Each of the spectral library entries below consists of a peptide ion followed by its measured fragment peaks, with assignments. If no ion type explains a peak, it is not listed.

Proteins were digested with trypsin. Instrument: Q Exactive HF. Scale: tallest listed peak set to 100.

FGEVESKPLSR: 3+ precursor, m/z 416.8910
Peak: 102.06, Intensity: 4.1 E immonium
Peak: 120.08, Intensity: 100.0 F immonium
Peak: 129.11, Intensity: 1.7 R immonium
Peak: 159.08, Intensity: 6.7 int(GE-CO)
Peak: 175.12, Intensity: 7.0 y1
Peak: 177.10, Intensity: 6.3 a2
Peak: 183.11, Intensity: 2.5 int(LS-H2O)
Peak: 183.15, Intensity: 1.3 int(PL-CO)
Peak: 187.07, Intensity: 11.4 int(GE)
Peak: 198.12, Intensity: 2.2 int(SK-H2O)
Peak: 201.12, Intensity: 7.4 int(LS)
Peak: 205.10, Intensity: 8.9 b2
Peak: 211.11, Intensity: 1.9 int(EV-H2O)
Peak: 211.14, Intensity: 1.3 int(PL)
Peak: 216.13, Intensity: 7.8 int(SK)
Peak: 229.12, Intensity: 7.1 int(EV)
Peak: 236.65, Intensity: 4.8 y4^2
Peak: 245.12, Intensity: 1.4 y2-NH3
Peak: 262.15, Intensity: 2.6 y2
Peak: 286.14, Intensity: 6.0 int(GEV)
Peak: 300.69, Intensity: 1.2 y5^2
Peak: 316.15, Intensity: 1.3 int(VES)
Peak: 334.14, Intensity: 4.0 b3
Peak: 344.21, Intensity: 3.2 y6^2
Peak: 375.23, Intensity: 4.4 y3
Peak: 399.73, Intensity: 10.1 y7-H2O^2
Peak: 408.73, Intensity: 5.4 y7^2
Peak: 415.18, Intensity: 3.1 int(GEVE)
Peak: 433.20, Intensity: 1.2 b4
Peak: 454.28, Intensity: 1.8 y4-H2O
Peak: 455.26, Intensity: 2.3 y4-NH3
Peak: 458.27, Intensity: 14.8 y8^2
Peak: 472.29, Intensity: 51.7 y4
Peak: 513.78, Intensity: 4.4 y9-H2O^2
Peak: 522.79, Intensity: 4.6 y9^2
Peak: 542.30, Intensity: 2.3 y10-H2O^2
Peak: 551.30, Intensity: 31.0 y10^2
Peak: 600.39, Intensity: 7.0 y5
Peak: 669.40, Intensity: 1.3 y6-H2O
Peak: 670.39, Intensity: 1.2 y6-NH3
Peak: 687.41, Intensity: 21.1 y6
Peak: 798.45, Intensity: 1.6 y7-H2O
Peak: 816.46, Intensity: 16.4 y7
Peak: 915.52, Intensity: 4.8 y8
Match confidence: 99%

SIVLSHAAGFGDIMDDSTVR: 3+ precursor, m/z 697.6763
Peak: 173.13, Intensity: 47.3 a2
Peak: 175.12, Intensity: 14.4 y1
Peak: 201.12, Intensity: 34.9 b2
Peak: 229.12, Intensity: 7.7 int(DI)
Peak: 274.19, Intensity: 3.9 y2
Peak: 300.19, Intensity: 9.2 b3
Peak: 462.27, Intensity: 30.9 y4
Peak: 560.27, Intensity: 6.3 y5-NH3
Peak: 577.29, Intensity: 31.3 y5
Peak: 637.36, Intensity: 5.5 b6
Peak: 674.30, Intensity: 5.8 y6-H2O
Peak: 692.32, Intensity: 83.2 y6
Peak: 708.40, Intensity: 9.1 b7
Peak: 761.42, Intensity: 7.2 b8-H2O
Peak: 779.43, Intensity: 12.7 b8
Peak: 823.36, Intensity: 100.0 y7
Peak: 836.45, Intensity: 18.5 b9
Peak: 936.44, Intensity: 14.7 y8
Peak: 945.96, Intensity: 7.0 y18^2
Peak: 983.53, Intensity: 7.7 b10
Peak: 1051.48, Intensity: 8.6 y9
Peak: 1108.50, Intensity: 11.5 y10
Peak: 1155.58, Intensity: 49.1 b12
Peak: 1268.65, Intensity: 12.1 b13
Peak: 1383.61, Intensity: 5.6 y13
Peak: 1454.65, Intensity: 5.4 y14
Match confidence: 98%

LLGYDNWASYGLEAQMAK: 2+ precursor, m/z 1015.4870
Peak: 147.11, Intensity: 4.7 y1
Peak: 159.09, Intensity: 5.9 W immonium
Peak: 193.10, Intensity: 7.3 int(GY-CO)
Peak: 199.18, Intensity: 33.5 a2
Peak: 200.10, Intensity: 3.2 int(AQ)
Peak: 218.15, Intensity: 9.0 y2
Peak: 221.09, Intensity: 7.0 int(GY)
Peak: 227.18, Intensity: 25.2 b2
Peak: 284.20, Intensity: 20.9 b3
Peak: 301.13, Intensity: 3.5 int(NW)
Peak: 334.18, Intensity: 3.3 int(LGY)
Peak: 336.12, Intensity: 7.7 int(GYD)
Peak: 349.19, Intensity: 19.7 y3
Peak: 416.16, Intensity: 4.5 int(DNW)
Peak: 449.21, Intensity: 11.2 int(LGYD)
Peak: 450.16, Intensity: 4.6 int(GYDN)
Peak: 460.22, Intensity: 9.1 y4-NH3
Peak: 477.25, Intensity: 13.7 y4
Peak: 487.20, Intensity: 3.6 int(DNWA)
Peak: 544.28, Intensity: 4.3 b5-H2O
Peak: 548.29, Intensity: 38.2 y5
Peak: 562.29, Intensity: 5.5 b5
Peak: 659.31, Intensity: 19.0 b6-NH3
Peak: 677.33, Intensity: 22.7 y6
Peak: 790.42, Intensity: 13.1 y7
Peak: 845.39, Intensity: 13.0 b7-NH3
Peak: 847.44, Intensity: 62.5 y8
Peak: 893.90, Intensity: 3.9 y16-NH3^2
Peak: 916.42, Intensity: 10.8 b8-NH3
Peak: 1006.98, Intensity: 6.4 precursor-NH3^2
Peak: 1010.50, Intensity: 39.5 y9
Peak: 1079.52, Intensity: 4.7 y10-H2O
Peak: 1097.53, Intensity: 84.6 y10
Peak: 1150.57, Intensity: 5.7 y11-H2O
Peak: 1151.54, Intensity: 6.5 y11-NH3
Peak: 1168.57, Intensity: 100.0 y11
Peak: 1354.65, Intensity: 25.0 y12
Peak: 1468.69, Intensity: 13.6 y13
Peak: 1583.72, Intensity: 15.9 y14
Peak: 1803.82, Intensity: 10.4 y16
Match confidence: 99%

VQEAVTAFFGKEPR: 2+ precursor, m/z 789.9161
Peak: 120.08, Intensity: 2.0 F immonium
Peak: 158.09, Intensity: 1.8 y1-NH3
Peak: 173.13, Intensity: 2.0 int(VT-CO)
Peak: 175.12, Intensity: 7.6 y1
Peak: 200.14, Intensity: 3.5 a2
Peak: 201.09, Intensity: 3.3 int(EA)
Peak: 201.12, Intensity: 1.7 int(VT)
Peak: 211.11, Intensity: 16.6 b2-NH3
Peak: 228.13, Intensity: 42.9 b2
Peak: 230.11, Intensity: 2.5 int(QE-CO)
Peak: 258.11, Intensity: 8.2 int(QE)
Peak: 272.17, Intensity: 48.7 y2
Peak: 282.14, Intensity: 2.6 int(EAV-H2O)
Peak: 300.16, Intensity: 6.1 int(EAV)
Peak: 329.15, Intensity: 10.7 int(QEA)
Peak: 329.18, Intensity: 1.8 a3
Peak: 340.15, Intensity: 1.8 b3-NH3
Peak: 357.18, Intensity: 25.9 b3
Peak: 366.18, Intensity: 2.8 int(AFF)
Peak: 400.22, Intensity: 4.2 a4
Peak: 410.20, Intensity: 3.5 b4-H2O
Peak: 411.18, Intensity: 7.7 b4-NH3
Peak: 428.21, Intensity: 28.0 b4
Peak: 499.29, Intensity: 3.2 a5
Peak: 526.78, Intensity: 4.7 y9^2
Peak: 527.28, Intensity: 7.4 b5
Peak: 529.31, Intensity: 2.1 y4
Peak: 576.31, Intensity: 3.4 y10^2
Peak: 586.33, Intensity: 18.9 y5
Peak: 610.31, Intensity: 2.1 b6-H2O
Peak: 611.83, Intensity: 6.3 y11^2
Peak: 676.35, Intensity: 10.1 y12^2
Peak: 681.36, Intensity: 2.4 b7-H2O
Peak: 699.37, Intensity: 2.9 b7
Peak: 731.38, Intensity: 7.4 y13-H2O^2
Peak: 731.87, Intensity: 9.8 y13-NH3^2
Peak: 733.40, Intensity: 21.9 y6
Peak: 740.38, Intensity: 8.3 y13^2
Peak: 780.91, Intensity: 3.0 precursor-H2O^2
Peak: 846.44, Intensity: 2.3 b8
Peak: 880.46, Intensity: 37.3 y7
Peak: 951.50, Intensity: 37.5 y8
Peak: 1052.55, Intensity: 100.0 y9
Peak: 1151.62, Intensity: 36.9 y10
Peak: 1222.66, Intensity: 28.8 y11
Peak: 1289.66, Intensity: 2.0 b12-H2O
Peak: 1307.66, Intensity: 9.4 b12
Peak: 1333.69, Intensity: 4.0 y12-H2O
Peak: 1351.70, Intensity: 50.4 y12
Match confidence: 99%

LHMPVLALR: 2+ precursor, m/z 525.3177
Peak: 86.10, Intensity: 26.2 L/I immonium
Peak: 104.05, Intensity: 1.6 M immonium
Peak: 110.07, Intensity: 10.1 H immonium
Peak: 112.09, Intensity: 1.2 R-NH3 immonium
Peak: 157.13, Intensity: 1.7 int(LA-CO)
Peak: 158.09, Intensity: 1.4 y1-NH3
Peak: 175.12, Intensity: 10.7 y1
Peak: 185.13, Intensity: 1.4 int(LA)
Peak: 197.13, Intensity: 2.4 int(PV)
Peak: 223.15, Intensity: 11.5 a2
Peak: 241.11, Intensity: 2.1 int(HM-CO)
Peak: 251.15, Intensity: 81.8 b2
Peak: 269.11, Intensity: 11.8 int(HM)
Peak: 271.18, Intensity: 1.1 y2-NH3
Peak: 310.21, Intensity: 2.0 int(PVL)
Peak: 334.73, Intensity: 1.6 y6^2
Peak: 359.24, Intensity: 1.9 y3
Peak: 364.18, Intensity: 5.0 b3-H2O
Peak: 381.25, Intensity: 3.1 int(PVLA)
Peak: 382.19, Intensity: 39.6 b3
Peak: 468.78, Intensity: 8.0 y8^2
Peak: 494.33, Intensity: 1.5 int(PVLAL)
Peak: 651.42, Intensity: 2.4 y6-NH3
Peak: 668.45, Intensity: 100.0 y6
Peak: 782.46, Intensity: 2.0 y7-NH3
Peak: 799.49, Intensity: 44.1 y7
Match confidence: 99%